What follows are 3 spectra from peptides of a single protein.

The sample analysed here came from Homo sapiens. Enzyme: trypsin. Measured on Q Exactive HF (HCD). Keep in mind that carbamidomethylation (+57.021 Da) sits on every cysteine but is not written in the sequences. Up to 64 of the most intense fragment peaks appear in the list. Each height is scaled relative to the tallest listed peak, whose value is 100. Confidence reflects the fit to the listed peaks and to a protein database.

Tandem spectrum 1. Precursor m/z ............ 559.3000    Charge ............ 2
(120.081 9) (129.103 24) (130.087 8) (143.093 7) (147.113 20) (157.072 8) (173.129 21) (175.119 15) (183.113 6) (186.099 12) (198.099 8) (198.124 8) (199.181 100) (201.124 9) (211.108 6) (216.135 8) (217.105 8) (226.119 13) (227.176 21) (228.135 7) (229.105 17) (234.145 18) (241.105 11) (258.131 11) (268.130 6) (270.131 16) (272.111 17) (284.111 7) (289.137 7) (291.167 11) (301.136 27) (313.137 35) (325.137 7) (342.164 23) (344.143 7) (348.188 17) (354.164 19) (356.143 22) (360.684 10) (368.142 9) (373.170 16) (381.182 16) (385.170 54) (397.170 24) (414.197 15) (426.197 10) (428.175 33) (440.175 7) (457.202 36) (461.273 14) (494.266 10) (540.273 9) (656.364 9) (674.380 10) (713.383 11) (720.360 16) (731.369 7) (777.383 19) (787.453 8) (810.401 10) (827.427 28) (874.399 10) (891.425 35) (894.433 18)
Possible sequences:
- LINGPEIM[Oxidation]SK: 99%
Identified fragments: [(129.103, "y1-H2O"), (130.087, "y1-NH3"), (147.113, "y1"), (199.181, "a2"), (216.135, "y2-H2O"), (227.176, "b2"), (234.145, "y2"), (360.684, "y6++"), (381.182, "y3"), (494.266, "y4"), (656.364, "y6-CH4SO"), (713.383, "y7-CH4SO"), (720.360, "y6"), (777.383, "y7"), (827.427, "y8-CH4SO"), (874.399, "y8-NH3"), (891.425, "y8")]

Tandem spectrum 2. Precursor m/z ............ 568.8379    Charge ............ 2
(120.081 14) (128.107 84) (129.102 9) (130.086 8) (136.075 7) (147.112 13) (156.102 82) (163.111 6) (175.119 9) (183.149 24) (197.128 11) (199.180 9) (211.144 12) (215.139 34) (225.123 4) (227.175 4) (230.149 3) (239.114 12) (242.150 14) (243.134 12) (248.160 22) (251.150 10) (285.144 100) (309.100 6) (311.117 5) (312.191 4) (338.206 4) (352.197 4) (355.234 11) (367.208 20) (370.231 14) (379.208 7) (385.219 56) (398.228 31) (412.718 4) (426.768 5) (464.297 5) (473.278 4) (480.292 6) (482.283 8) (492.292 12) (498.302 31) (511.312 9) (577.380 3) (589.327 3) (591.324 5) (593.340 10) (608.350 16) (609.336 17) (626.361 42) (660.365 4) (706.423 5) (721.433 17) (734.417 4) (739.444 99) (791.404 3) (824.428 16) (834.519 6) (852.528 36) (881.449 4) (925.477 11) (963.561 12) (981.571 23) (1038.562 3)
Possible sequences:
- [Acetyl]-LEILQIHTK: 90%
Identified fragments: [(128.107, "a1"), (129.102, "y1-H2O"), (130.086, "y1-NH3"), (147.112, "y1"), (156.102, "b1"), (199.180, "int IL-CO"), (215.139, "int EI-CO"), (225.123, "int EI-H2O"), (227.175, "int IL"), (230.149, "y2-H2O"), (239.114, "int HT"), (242.150, "int LQ"), (243.134, "int EI"), (248.160, "y2"), (251.150, "int IH"), (285.144, "b2"), (352.197, "int IHT"), (355.234, "int ILQ"), (367.208, "y3-H2O"), (379.208, "int QIH"), (385.219, "y3"), (398.228, "b3"), (426.768, "y7++"), (480.292, "y4-H2O"), (482.283, "y8-H2O++"), (492.292, "int LQIH"), (498.302, "y4"), (511.312, "b4"), (608.350, "y5-H2O"), (609.336, "y5-NH3"), (626.361, "y5"), (721.433, "y6-H2O"), (739.444, "y6"), (834.519, "y7-H2O"), (852.528, "y7"), (963.561, "y8-H2O"), (981.571, "y8")]

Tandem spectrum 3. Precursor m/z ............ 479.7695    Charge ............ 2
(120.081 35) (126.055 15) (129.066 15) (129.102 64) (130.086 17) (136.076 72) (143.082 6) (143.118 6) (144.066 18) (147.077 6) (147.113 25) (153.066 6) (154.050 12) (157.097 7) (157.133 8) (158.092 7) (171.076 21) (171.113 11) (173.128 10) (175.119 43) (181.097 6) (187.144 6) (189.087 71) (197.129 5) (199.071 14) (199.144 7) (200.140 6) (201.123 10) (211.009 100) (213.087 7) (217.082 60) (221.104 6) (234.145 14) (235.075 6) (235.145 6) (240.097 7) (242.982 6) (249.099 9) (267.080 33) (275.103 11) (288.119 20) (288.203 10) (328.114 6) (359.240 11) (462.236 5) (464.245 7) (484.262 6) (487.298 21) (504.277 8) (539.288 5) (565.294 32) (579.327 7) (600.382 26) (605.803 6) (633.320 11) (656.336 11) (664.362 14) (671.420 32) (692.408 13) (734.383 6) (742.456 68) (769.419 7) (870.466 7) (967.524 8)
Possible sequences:
- SEAALQAIR: 99%
Identified fragments: [(158.092, "y1-NH3"), (175.119, "y1"), (189.087, "a2"), (199.071, "b2-H2O"), (217.082, "b2"), (288.119, "b3"), (288.203, "y2"), (359.240, "y3"), (487.298, "y4"), (600.382, "y5"), (671.420, "y6"), (742.456, "y7")]

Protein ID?
Transitional endoplasmic reticulum ATPase (VCP, P55072).

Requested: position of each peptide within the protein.
LINGPEIMSK (268-277), LEILQIHTK (378-386), SEAALQAIR (416-424).

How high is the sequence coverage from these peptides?
28 out of 806 residues (3%).